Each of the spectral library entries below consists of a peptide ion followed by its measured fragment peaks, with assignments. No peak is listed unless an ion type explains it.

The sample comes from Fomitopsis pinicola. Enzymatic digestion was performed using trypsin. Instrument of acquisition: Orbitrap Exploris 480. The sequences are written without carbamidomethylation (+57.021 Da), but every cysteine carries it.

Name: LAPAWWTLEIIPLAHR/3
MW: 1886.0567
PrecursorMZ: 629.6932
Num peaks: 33
141.103 6 int AP-CO
157.134 18 a2
159.092 13 W immonium
169.097 10 int AP
175.119 14 y1
183.150 4 int IP-CO
185.129 9 b2
199.181 5 int II-CO
211.145 4 int IP
215.139 4 int TL
227.178 3 int II
243.134 3 int LE
258.124 3 int AW
297.180 23 y5^2
312.177 2 y2
353.720 2 y6^2
355.176 14 int PAW
366.191 2 y3-NH3
373.166 2 int WW
383.215 11 y3
496.300 7 y4
541.259 5 int PAWW
576.331 7 y5-NH3
593.352 100 y5
642.304 5 int PAWWT
706.439 13 y6
755.389 6 int PAWWTL
819.526 11 y7
948.557 9 y8
1061.648 7 y9
1068.546 4 b9
1162.686 10 y10
1348.774 3 y11
Est. probability: 99%